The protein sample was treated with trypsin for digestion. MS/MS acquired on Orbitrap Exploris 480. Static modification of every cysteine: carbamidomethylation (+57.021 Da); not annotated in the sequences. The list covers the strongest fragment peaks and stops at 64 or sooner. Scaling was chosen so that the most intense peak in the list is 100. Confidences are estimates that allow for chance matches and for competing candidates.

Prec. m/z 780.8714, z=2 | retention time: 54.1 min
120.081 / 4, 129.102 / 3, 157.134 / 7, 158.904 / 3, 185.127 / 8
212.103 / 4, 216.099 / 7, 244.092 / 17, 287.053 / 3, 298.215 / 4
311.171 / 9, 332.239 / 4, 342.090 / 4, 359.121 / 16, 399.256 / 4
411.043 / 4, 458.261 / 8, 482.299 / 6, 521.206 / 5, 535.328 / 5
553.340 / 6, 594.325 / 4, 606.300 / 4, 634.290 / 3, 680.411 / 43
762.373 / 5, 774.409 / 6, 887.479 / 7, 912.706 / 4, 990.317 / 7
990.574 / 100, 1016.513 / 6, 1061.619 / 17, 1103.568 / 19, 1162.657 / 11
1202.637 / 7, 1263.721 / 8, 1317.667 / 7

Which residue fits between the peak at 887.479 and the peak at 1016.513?
The gap equals 129.034 and corresponds to glutamate (E), which has a residue mass of 129.043.

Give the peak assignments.
774.409 [y6], 887.479 [y7], 1016.513 [y8], 1103.568 [y9], 1202.637 [y10], 1317.667 [y11], 244.092 [b2], 359.121 [b3], 129.102 [y1-H2O], 342.090 [b3-NH3], 216.099 [a2]

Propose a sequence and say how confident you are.
1. NEDVSELEQELQK	99%
Apparently also in the isolation window: AILTTAPNVPPPITR (2+, m/z 780.96): 298.215 [b3], 680.411 [y6], 990.574 [y9], 1061.619 [y10], 1162.657 [y11], 1263.721 [y12]